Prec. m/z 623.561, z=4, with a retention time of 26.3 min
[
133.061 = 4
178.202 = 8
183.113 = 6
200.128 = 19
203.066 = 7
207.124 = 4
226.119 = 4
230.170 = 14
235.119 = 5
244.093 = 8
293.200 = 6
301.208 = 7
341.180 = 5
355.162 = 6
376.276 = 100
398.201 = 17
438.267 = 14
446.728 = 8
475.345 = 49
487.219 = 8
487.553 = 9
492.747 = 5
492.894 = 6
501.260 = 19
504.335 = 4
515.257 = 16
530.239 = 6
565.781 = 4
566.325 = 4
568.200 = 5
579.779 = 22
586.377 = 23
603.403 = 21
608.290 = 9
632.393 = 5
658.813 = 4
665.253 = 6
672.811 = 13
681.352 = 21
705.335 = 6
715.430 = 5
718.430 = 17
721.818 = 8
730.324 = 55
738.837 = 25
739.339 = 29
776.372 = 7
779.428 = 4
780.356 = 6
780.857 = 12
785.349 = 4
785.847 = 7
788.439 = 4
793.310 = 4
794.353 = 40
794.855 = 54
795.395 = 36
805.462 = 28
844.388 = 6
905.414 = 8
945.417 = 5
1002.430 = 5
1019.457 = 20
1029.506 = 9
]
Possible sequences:
1) [+229.1629]-AHQDNPHEGEDQVSDQVK[+229.1629] (almost certain)
Formula: C98[13C]8H165N29[15N]2O38 | Calculated monoisotopic mass: 2490.2141 Da | Cleavages seen: 17 of 17 | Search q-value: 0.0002 | From protein: Max-like protein X (Mlx, O08609) | Position in protein: 221-238 | Order taken from the database: none
Marked peaks: 376.28 is y1, 730.32 is b11++, 794.86 is b12++ isotope, 475.35 is y2, 794.35 is b12++, 795.40 is b5, 805.46 is y5, 586.38 is y3-NH3, 579.78 is b8++, 603.40 is y3, 681.35 is b4, 398.20 is b5++, 718.43 is y4, 515.26 is b7++, 230.17 is whole tag, 438.27 is b2, 672.81 is b10++, 487.55 is b11+++ isotope, 1029.51 is b7, 608.29 is b9++, 487.22 is b11+++, 446.73 is b6++, 721.82 is b11-NH3++, 244.09 is internal QD, 203.07 is internal SD, 301.21 is b1, 785.85 is b12-NH3++, 665.25 is internal PHEGED, 341.18 is b4++, 235.12 is internal PH, 566.33 is b3, 785.35 is b12-H2O++, 207.12 is internal PH-CO, 788.44 is y5-NH3

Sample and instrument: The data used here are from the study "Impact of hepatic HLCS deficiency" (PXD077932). The sample was taken from Mus musculus. Recorded for this sample: run type: fraction series; material: liver; genotype: Hlcs floxed; time: 24 h fasted; tmt mix: eGFP-injected control and iCre-injected Hlcs liver knockout; fraction: 5. Digestion: trypsin. Which instrument and fragmentation? Orbitrap Fusion Lumos and HCD.